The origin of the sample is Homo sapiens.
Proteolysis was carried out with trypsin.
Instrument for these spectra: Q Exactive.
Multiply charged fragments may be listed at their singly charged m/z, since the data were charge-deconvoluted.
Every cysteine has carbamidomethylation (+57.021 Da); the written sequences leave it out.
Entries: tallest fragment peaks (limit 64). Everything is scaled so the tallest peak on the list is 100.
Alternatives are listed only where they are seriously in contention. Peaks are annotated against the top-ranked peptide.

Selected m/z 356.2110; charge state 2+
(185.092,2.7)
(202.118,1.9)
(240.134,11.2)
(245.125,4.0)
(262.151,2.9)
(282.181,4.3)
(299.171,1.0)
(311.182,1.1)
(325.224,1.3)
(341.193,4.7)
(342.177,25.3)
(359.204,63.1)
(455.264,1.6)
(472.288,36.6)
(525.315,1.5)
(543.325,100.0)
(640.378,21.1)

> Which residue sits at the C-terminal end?
Arginine, i.e. R.

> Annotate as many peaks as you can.
y2 +SR at 262.151, y3 +P at 359.204, y4 +L at 472.288, y5 +A at 543.325, y6 +P at 640.378, b3 +APA at 240.134, y2-NH3 at 245.125, y3-H2O at 341.193, y3-NH3 at 342.177, y4-NH3 at 455.264, y5-H2O at 525.315, internal PS at 185.092, internal PAL at 282.181

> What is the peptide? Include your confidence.
APALPSR (near certain)

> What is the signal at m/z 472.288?
That peak, m/z 472.288, is y4: the last 4 residues (LPSR), charge 1+.

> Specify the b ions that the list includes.
b3.

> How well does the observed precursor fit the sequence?
Error in ppm: -0.1 (calculated m/z 356.2110).